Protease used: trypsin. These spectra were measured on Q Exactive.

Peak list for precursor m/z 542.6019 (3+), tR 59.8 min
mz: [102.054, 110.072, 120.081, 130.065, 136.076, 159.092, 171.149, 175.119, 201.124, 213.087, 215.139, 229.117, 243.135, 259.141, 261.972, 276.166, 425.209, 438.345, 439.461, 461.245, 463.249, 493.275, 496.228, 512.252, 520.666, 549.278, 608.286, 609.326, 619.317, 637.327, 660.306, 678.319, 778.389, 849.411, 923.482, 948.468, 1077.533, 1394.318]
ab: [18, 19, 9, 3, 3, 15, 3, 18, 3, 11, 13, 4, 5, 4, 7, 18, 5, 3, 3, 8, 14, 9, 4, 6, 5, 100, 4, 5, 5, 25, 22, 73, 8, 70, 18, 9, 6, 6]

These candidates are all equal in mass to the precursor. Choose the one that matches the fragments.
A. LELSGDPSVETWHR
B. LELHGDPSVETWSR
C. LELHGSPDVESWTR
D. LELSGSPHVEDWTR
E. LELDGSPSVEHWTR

C, peptide LELHGSPDVESWTR.

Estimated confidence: 0.99
Annotated peaks: 102.05 -> immonium E, 110.07 -> immonium H, 159.09 -> immonium W, 175.12 -> y1, 201.12 -> internal VE-CO, 213.09 -> internal PD, 215.14 -> a2, 229.12 -> internal VE, 243.14 -> b2, 259.14 -> y2-NH3, 276.17 -> y2, 425.21 -> b8²⁺, 493.28 -> b4, 549.28 -> y4, 619.32 -> b6-H2O, 637.33 -> b6, 660.31 -> y5-H2O, 678.32 -> y5, 849.41 -> b8, 948.47 -> b9, 1077.53 -> b10